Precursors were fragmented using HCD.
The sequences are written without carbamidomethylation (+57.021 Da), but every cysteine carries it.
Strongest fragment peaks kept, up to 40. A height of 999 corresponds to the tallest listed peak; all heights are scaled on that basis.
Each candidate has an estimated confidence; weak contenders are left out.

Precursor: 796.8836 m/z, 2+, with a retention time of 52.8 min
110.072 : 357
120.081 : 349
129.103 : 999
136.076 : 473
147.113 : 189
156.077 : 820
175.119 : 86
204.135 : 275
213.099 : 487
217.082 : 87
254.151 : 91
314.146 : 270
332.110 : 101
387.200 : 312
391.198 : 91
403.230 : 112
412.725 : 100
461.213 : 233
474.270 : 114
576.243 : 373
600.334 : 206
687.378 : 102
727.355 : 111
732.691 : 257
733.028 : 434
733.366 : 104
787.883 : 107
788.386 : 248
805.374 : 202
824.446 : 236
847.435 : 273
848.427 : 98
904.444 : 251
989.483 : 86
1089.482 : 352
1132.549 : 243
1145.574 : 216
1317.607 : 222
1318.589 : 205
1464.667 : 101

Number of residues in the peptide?
14 residues long.

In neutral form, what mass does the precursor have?
The m/z less the proton mass (1.00728), all multiplied by 2, is 1591.753 Da.

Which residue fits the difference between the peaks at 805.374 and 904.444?
The step is 99.070; valine (V) has residue mass 99.068 and matches it.

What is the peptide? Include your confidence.
KFDLGQ[+0.9840]DVIDFTGH
Certainty: high, 99%

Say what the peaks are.
mz,ion
110.072,imm H
120.081,imm F
156.077,y1
213.099,y2
314.146,y3
391.198,b3
461.213,y4
576.243,y5
787.883,precursor-H2O++
788.386,y7
805.374,b7
904.444,b8
1089.482,y10
1132.549,b10
1317.607,y12
1464.667,y13

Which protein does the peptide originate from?
Rab GDP dissociation inhibitor alpha (GDI1, P31150), residues 174 to 187 (not unique: other genes encoding it, 1).

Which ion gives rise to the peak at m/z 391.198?
m/z 391.198 = b3; the first 3 residues (KFD), charge 1+.